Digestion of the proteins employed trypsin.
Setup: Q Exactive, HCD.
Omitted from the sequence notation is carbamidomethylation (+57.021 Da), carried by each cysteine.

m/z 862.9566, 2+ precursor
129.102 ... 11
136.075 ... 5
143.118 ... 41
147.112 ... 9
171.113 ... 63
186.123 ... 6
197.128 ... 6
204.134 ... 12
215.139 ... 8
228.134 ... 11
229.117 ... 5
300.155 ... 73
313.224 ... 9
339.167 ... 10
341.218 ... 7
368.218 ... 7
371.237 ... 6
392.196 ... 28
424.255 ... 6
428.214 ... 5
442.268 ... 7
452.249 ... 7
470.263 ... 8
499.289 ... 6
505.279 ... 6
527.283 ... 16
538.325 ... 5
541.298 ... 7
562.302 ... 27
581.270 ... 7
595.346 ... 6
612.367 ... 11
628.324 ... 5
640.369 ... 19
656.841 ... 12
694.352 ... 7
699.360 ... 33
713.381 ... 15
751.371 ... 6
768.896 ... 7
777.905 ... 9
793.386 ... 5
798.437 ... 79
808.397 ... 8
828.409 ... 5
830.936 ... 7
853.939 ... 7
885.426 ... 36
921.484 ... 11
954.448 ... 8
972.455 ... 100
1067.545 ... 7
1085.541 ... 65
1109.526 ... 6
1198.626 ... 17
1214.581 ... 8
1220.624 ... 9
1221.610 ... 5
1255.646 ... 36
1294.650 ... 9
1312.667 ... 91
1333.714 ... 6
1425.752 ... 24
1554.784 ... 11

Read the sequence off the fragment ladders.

Precursor m/z = 862.9566, charge = 2+, neutral mass = 1723.899 Da.

For the y series, read from the C-terminus and start from water plus a proton (19.018):
y1 147.112: +128.094 = K
y2 204.134: +57.022 = G
y4 392.196: +188.062 = possibly G + M, or S + T (order not shown)
y5 505.279: +113.083 = L/I
y6 562.302: +57.023 = G
y7 699.360: +137.058 = H
y8 828.409: +129.049 = E
y9 885.426: +57.017 = G
y10 972.455: +87.029 = S
y11 1085.541: +113.086 = L/I
y12 1198.626: +113.085 = L/I
y13 1255.646: +57.020 = G
y14 1312.667: +57.021 = G
y15 1425.752: +113.085 = L/I
y16 1554.784: +129.032 = E
Last y ion to MH+: 170.12 = possibly A + V, or G + L/I (order not shown)

b ions: N-terminus first, starting mass one proton (1.007):
b2 171.113: +170.106 = possibly A + V, or G + L/I (order not shown)
b3 300.155: +129.042 = E
b5 470.263: +170.108 = possibly A + V, or G + L/I (order not shown)
b6 527.283: +57.020 = G
b7 640.369: +113.086 = L/I
b? 1220.624: +580.255 = a gap, left open
b? 1333.714: +113.090 = L/I

That gives {170.106}ELGGLLSGEHGL{188.062}GK; these steps do not settle the rest. Each L may be isoleucine.

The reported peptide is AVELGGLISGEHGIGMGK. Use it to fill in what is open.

Gap 170.106 -> AV (170.106)
Gap 188.062 -> GM (188.062)
Total: 1723.893 Da calculated, 1723.899 Da from the precursor.

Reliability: 0.99
Identified fragments: 147.112 [y1+] | 204.134 [y2+] | 392.196 [y4+] | 505.279 [y5+] | 562.302 [y6+] | 699.360 [y7+] | 828.409 [y8+] | 885.426 [y9+] | 972.455 [y10+] | 1085.541 [y11+] | 1198.626 [y12+] | 1255.646 [y13+] | 628.324 [y13++] | 1312.667 [y14+] | 656.841 [y14++] | 1425.752 [y15+] | 713.381 [y15++] | 1554.784 [y16+] | 777.905 [y16++] | 171.113 [b2+] | 300.155 [b3+] | 470.263 [b5+] | 527.283 [b6+] | 640.369 [b7+] | 1220.624 [b13+] | 1333.714 [b14+] | 129.102 [y1-H2O+] | 186.123 [y2-H2O+] | 954.448 [y10-H2O+] | 1067.545 [y11-H2O+] | 1294.650 [y14-H2O+] | 768.896 [y16-H2O++] | 452.249 [b5-H2O+] | 143.118 [a2+] | 442.268 [a5+] | 499.289 [a6+] | 853.939 [p-H2O++] | 228.134 [internal LGG] | 229.117 [internal VE] | 341.218 [internal LGGL]